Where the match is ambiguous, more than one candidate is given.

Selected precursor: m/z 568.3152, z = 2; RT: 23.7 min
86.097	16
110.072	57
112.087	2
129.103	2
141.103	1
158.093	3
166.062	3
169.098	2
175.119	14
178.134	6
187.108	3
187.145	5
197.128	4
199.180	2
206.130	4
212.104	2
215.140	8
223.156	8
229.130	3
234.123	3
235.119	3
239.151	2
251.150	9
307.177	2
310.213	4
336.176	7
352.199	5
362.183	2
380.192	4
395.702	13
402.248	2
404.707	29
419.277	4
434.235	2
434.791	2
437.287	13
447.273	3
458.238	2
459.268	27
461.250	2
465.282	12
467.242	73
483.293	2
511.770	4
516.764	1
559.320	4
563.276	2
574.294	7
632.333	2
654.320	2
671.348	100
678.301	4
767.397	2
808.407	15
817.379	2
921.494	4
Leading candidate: LTIHPDGGVAR, near certain
Modified residues: none
Formula: C49H82N16O15
Calculated monoisotopic mass: 1134.6146 Da
Share of listed intensity explained: 73%
Cleavages seen: 8 of 10
Protein: Probable allantoicase (alc, Q0RQQ6)
Taxon: Frankia alni
Neutral mass: 1134.616 Da
Ion assignments:
86.10 → L/I immonium
110.07 → H immonium
112.09 → R-NH3 immonium
158.09 → y1-NH3
175.12 → y1
187.15 → a2
197.13 → b2-H2O
215.14 → b2
223.16 → int. IH-CO
229.13 → y2-NH3
235.12 → int. HP
251.15 → int. IH
310.21 → b3-H2O
336.18 → y7^2
352.20 → int. TIH
395.70 → y8-H2O^2
402.25 → y4
404.71 → y8^2
437.29 → a4
447.27 → b4-H2O
459.27 → y5
461.25 → y9^2
465.28 → b4
511.77 → y10^2
574.29 → y6
654.32 → y7-NH3
671.35 → y7
808.41 → y8
921.49 → y9

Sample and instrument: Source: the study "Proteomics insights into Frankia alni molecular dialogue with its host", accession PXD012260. The analysed material came from Frankia alni ACN14a. Proteins briefly run into SDS-PAGE, excised as a single band, trypsin-digested; peptides analysed by nanoLC-MS/MS on a Q Exactive HF. Conditions of this sample: strain: ACN14a. Proteins were cut into peptides with trypsin.